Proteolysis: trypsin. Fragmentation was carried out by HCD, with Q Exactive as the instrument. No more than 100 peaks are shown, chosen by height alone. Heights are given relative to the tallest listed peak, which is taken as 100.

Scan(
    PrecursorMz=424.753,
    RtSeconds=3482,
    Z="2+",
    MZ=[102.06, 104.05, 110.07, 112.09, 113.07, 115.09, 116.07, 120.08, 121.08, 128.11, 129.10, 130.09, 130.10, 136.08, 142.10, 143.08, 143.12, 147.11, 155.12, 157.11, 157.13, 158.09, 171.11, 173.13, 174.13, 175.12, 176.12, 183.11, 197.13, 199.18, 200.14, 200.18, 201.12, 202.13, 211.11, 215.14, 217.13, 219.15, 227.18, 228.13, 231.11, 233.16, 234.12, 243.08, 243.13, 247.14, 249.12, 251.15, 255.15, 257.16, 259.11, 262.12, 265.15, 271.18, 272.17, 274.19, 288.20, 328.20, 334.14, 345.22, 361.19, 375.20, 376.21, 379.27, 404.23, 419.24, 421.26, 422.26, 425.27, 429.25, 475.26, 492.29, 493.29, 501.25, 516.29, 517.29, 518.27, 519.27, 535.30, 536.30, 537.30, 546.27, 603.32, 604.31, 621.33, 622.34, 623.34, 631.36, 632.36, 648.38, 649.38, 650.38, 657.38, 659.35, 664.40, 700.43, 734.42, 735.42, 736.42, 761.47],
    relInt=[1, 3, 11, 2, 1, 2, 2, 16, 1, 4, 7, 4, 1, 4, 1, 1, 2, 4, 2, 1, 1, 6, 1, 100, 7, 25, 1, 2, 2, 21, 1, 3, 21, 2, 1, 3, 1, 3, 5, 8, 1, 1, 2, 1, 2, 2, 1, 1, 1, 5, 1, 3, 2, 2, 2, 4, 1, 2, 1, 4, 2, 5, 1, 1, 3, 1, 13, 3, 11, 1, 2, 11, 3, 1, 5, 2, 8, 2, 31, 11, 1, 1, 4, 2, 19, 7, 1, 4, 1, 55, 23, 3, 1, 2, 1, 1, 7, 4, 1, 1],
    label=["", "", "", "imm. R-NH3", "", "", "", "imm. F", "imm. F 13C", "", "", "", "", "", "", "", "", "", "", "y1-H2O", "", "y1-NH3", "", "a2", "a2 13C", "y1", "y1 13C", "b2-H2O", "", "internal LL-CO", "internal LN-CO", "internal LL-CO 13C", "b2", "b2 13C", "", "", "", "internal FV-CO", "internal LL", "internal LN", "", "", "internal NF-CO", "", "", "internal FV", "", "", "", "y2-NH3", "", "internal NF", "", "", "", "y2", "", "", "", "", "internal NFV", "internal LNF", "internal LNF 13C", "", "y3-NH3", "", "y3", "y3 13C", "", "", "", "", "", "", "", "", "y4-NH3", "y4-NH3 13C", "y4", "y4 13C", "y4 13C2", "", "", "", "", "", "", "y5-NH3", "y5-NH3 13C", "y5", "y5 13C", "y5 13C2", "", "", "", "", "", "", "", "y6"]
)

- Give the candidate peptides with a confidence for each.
  SLLNFVR
Chance of being right: 0.99

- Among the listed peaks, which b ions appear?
  b2.

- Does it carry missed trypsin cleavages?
  The peptide contains none.

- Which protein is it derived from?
  Exosome complex component RRP45 (Rrp45, Q8T4A9), residues 266 to 272.